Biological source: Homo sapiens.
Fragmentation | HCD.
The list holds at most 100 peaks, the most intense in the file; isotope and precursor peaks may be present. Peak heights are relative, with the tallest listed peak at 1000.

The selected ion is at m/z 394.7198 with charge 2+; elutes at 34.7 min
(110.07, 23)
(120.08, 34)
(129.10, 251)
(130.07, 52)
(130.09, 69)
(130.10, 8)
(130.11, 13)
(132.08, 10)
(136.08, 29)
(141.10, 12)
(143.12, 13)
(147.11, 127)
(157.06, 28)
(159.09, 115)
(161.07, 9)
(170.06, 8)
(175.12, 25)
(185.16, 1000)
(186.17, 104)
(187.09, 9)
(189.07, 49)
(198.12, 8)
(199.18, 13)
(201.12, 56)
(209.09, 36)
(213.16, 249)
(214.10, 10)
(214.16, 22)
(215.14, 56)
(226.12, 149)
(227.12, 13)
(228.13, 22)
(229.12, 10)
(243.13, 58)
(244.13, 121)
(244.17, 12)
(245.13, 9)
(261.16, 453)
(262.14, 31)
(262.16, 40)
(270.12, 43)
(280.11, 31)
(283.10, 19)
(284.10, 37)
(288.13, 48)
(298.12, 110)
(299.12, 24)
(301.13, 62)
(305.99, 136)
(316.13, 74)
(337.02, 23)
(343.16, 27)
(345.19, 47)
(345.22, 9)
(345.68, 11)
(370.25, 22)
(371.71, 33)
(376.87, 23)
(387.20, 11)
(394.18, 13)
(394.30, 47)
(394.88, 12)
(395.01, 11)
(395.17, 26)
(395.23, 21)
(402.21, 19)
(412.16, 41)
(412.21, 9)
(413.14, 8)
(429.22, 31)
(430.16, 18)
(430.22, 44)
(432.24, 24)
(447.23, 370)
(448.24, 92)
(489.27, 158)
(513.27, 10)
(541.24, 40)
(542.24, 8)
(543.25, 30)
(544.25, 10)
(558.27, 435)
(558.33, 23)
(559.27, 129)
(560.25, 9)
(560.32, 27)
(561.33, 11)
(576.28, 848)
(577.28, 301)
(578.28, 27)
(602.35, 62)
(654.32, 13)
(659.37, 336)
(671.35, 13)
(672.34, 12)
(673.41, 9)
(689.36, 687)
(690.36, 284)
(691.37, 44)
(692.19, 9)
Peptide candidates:
1. VLEWNK [very strong]
PTMs: none
Formula: C37H57N9O10
Mass error: +2.8 ppm
Cleavages seen: 5 of 5
Observed mass: 787.425 Da
Fragment annotation:
y1+: 147.11
y2+: 261.16
y3+: 447.23
y4+: 576.28
y5+: 689.36
y5++: 345.19
b2+: 213.16
y1-H2O+: 129.10
y1-NH3+: 130.09
y2-NH3+: 244.13
y4-H2O+: 558.27
y5-H2O+: 671.35
y5-NH3+: 672.34
a2+: 185.16
internal LE-CO: 215.14
internal LE: 243.13
internal EW-CO: 288.13
internal EW-H2O: 298.12
internal WN: 301.13
internal EW: 316.13
internal LEW: 429.22
internal LEWN: 543.25
imm. W: 159.09
a2+ 13C: 186.17
b2+ 13C: 214.16
y2-NH3+ 13C: 245.13
y2+ 13C: 262.16
internal EW-H2O 13C: 299.12
y5++ 13C: 345.68
y3+ 13C: 448.24
y4-H2O+ 13C: 559.27
y4+ 13C: 577.28
y4+ 13C2: 578.28
y5+ 13C: 690.36
y5+ 13C2: 691.37